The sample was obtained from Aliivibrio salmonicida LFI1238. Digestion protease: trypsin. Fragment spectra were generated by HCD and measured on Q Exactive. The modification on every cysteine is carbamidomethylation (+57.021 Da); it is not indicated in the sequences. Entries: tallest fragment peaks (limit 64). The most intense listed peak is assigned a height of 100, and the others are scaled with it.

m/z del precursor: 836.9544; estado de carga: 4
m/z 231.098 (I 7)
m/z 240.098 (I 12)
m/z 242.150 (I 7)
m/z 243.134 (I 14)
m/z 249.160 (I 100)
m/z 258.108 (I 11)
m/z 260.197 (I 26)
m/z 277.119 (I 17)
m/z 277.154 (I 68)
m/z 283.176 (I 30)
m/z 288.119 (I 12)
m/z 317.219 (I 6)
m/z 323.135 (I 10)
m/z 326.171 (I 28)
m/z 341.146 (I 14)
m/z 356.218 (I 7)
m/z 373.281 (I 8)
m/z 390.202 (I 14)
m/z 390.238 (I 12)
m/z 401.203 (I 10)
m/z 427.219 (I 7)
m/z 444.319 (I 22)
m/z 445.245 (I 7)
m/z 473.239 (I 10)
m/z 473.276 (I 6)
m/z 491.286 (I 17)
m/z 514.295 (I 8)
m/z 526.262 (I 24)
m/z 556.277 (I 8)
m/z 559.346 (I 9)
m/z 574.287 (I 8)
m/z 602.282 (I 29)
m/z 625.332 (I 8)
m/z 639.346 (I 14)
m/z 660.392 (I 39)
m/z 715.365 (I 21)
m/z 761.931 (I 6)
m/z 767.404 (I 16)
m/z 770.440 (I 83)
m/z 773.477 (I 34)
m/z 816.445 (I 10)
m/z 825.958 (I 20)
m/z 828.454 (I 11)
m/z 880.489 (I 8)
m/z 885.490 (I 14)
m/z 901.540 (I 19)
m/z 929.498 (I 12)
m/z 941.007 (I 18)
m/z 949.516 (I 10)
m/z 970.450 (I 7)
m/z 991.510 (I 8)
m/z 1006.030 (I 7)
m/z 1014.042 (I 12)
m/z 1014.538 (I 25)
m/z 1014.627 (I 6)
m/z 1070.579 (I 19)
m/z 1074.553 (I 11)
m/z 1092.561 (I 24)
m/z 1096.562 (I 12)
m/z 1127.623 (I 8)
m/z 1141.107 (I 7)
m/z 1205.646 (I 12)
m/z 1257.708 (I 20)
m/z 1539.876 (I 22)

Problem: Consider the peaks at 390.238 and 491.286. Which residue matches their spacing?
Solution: Delta = 101.048; match: threonine (T) (residue mass 101.048).

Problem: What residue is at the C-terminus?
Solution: Lysine (K)

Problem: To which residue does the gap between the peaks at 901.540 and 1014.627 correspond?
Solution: The gap comes to 113.087. The residue that fits is leucine or isoleucine (L/I), residue mass 113.084.

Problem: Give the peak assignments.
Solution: y2 260.197, y3 373.281, y4 444.319, y5 559.346, y6 660.392, y7 773.477, y8 901.540, y9 1014.627, y12 1257.708, y15 1539.876, y15++ 770.440, y17++ 885.490, y18++ 949.516, y19++ 1014.042, y20++ 1070.579, b2 277.154, b3 390.238, b4 491.286, b7 816.445, b9 1092.561, b10 1205.646, y15-NH3++ 761.931, y16-H2O++ 825.958, y18-NH3++ 941.007, b4-H2O 473.276, b9-H2O 1074.553, a2 249.160, int. TE 231.098, int. EQ-H2O 240.098, int. IQ 242.150, int. EI 243.134, int. EQ 258.108, int. FE 277.119, int. PGK 283.176, int. TDA 288.119, int. PDI 326.171, int. EII 356.218, int. IFE 390.202, int. ITDA 401.203, int. LTPD 427.219, int. PDIF 473.239, int. PGKGGE 526.262, int. PDIFE 602.282, int. PDIFEI 715.365, y19++ isotope 1014.538

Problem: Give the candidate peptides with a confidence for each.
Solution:
  YILTPDIFEIIEQTEPGKGGEIQITDALLK [99%]